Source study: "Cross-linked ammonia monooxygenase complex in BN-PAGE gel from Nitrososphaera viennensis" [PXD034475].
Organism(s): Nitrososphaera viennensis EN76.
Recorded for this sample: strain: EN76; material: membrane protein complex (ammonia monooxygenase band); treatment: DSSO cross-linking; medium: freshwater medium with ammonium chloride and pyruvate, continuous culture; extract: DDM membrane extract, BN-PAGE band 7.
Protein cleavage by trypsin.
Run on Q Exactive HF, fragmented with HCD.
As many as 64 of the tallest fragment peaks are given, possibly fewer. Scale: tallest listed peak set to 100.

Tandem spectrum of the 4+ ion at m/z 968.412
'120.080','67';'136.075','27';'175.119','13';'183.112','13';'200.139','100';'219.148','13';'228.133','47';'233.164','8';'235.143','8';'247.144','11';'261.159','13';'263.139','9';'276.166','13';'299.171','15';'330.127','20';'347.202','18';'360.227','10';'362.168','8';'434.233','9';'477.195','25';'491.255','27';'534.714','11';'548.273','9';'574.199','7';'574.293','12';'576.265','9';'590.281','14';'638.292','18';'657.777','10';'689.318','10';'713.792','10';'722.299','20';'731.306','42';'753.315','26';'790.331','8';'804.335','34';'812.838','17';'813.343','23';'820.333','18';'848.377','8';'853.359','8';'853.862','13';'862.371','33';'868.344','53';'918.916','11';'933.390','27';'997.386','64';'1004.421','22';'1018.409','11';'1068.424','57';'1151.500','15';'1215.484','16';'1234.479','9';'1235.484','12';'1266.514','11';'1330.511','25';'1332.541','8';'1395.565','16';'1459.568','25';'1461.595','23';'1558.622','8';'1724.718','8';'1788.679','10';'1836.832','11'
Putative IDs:
* NIADSKNDNGTDSEYVIFVDDVEDFAEDDM(+15.99)GSATR (very strong)
Modifications: oxidation on M30; Molecular formula: C160H240N42O68S; Calculated monoisotopic mass: 3869.6334 Da; Bond coverage: 21 of 34; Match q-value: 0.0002; Taxon: Nitrososphaera viennensis; Observed mass: 3869.619 Da; Order taken from the database: N1-I2, D4-E14, F18-V19
Fragment annotation: 200.139 (a2); 120.080 (F immonium); 997.386 (y9); 1068.424 (y10); 868.344 (y8); 228.133 (b2); 731.306 (b14^2); 862.371 (b16^2); 933.390 (y9-CH4SO); 491.255 (y5); 136.075 (Y immonium); 753.315 (y7); 477.195 (internal FVDD); 1330.511 (y12); 1459.568 (y13); 1461.595 (b14); 813.343 (b15^2 13C); 1004.421 (y10-CH4SO); 722.299 (b14-H2O^2); 330.127 (internal VDD); 347.202 (y3); 638.292 (y6); 812.838 (b15^2); 1395.565 (y13-CH4SO); 1215.484 (y11); 299.171 (b3); 1151.500 (y11-CH4SO); 175.119 (y1); 276.166 (y2); 261.159 (internal IF); 219.148 (internal FV-CO); 853.862 (b16-NH3^2); 574.293 (y6-CH4SO); 534.714 (y10^2); 1266.514 (y12-CH4SO); 247.144 (internal FV); 918.916 (b17^2); 1836.832 (b17); 689.318 (y7-CH4SO); 1788.679 (y16); 360.227 (internal VIF); 657.777 (b13-H2O^2); 434.233 (y4); 263.139 (internal YV); 1558.622 (y14); 853.359 (b16-H2O^2); 362.168 (internal FVD); 235.143 (internal YV-CO); 233.164 (internal IF-CO)